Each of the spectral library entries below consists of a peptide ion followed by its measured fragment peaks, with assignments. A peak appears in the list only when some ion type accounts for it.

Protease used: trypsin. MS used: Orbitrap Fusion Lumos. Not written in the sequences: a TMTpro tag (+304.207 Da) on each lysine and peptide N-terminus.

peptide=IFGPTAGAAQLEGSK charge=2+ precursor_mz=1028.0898
305.215	212	intact tag
390.304	518	a_1
418.300	999	b_1
451.321	173	y_1
538.355	97	y_2
565.366	398	b_2
595.375	512	y_3
622.388	434	b_3
724.417	233	y_4
820.489	208	b_5
837.501	291	y_5
891.525	253	b_6
965.557	177	y_6
1019.083	152	precursor-18^2+
1036.598	249	y_7
1090.618	182	b_9
1107.635	99	y_8
1164.654	307	y_9
1218.682	163	b_10
1235.690	131	y_10
1331.753	97	b_11
1433.792	290	y_12
1460.793	189	b_12
1490.815	322	y_13
1637.880	272	y_14
Certainty: 99%

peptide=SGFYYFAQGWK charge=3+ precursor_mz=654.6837
120.081	374	imm F
136.075	508	imm Y
200.102	36	internal AQ
219.113	30	internal FA
283.144	48	internal FY-28
305.215	62	intact tag
310.689	45	y_2-17^2+
311.138	31	internal FY
392.246	31	b_1
449.267	39	b_2
451.320	951	y_1
568.342	73	a_3
596.336	419	b_3
637.399	232	y_2
694.420	493	y_3
731.404	141	a_4
759.399	999	b_4
804.469	31	y_4-18
805.451	118	y_4-17
822.479	87	y_4
893.521	56	y_5
894.463	152	a_5
904.452	83	b_5-18
922.462	857	b_5
1041.537	46	a_6
1069.531	115	b_6
1140.567	53	b_7
Certainty: 99%

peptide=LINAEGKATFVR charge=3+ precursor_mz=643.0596
257.161	216	y_2-17
305.215	456	intact tag
390.304	171	a_1
418.298	999	b_1
531.380	472	b_2
541.834	442	y_7^2+
593.335	176	y_5
637.055	225	precursor-18^3+
637.386	299	precursor-17^3+
667.917	263	b_7^2+
698.894	375	y_10^2+
703.435	260	b_8^2+
716.466	192	b_4
744.949	197	b_9-18^2+
745.452	270	b_9-17^2+
753.962	391	b_9^2+
755.438	559	y_11^2+
1396.782	242	y_10
1509.867	255	y_11
Certainty: 99%